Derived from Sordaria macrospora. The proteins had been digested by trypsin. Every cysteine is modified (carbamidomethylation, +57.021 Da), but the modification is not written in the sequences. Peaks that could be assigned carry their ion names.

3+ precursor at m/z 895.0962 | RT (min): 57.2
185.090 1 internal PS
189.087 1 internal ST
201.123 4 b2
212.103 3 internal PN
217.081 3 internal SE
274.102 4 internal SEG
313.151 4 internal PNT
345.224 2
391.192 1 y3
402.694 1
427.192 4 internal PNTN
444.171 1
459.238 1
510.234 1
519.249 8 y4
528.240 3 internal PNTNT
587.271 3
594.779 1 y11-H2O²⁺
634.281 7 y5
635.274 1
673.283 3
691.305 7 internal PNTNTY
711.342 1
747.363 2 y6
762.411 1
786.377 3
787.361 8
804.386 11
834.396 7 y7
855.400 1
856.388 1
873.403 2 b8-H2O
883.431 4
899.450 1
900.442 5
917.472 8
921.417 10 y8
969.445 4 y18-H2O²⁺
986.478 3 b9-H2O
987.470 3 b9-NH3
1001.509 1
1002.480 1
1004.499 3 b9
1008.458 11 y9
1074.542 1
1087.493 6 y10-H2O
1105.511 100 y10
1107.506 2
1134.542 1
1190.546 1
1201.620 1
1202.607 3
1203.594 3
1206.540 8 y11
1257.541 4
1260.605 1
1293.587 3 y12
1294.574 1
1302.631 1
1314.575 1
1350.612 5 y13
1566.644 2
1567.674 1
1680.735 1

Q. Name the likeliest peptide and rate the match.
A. {"SIPNTNTYIISEGSTPSSSLDQTDR": 0.99}

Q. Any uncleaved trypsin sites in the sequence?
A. No site was missed.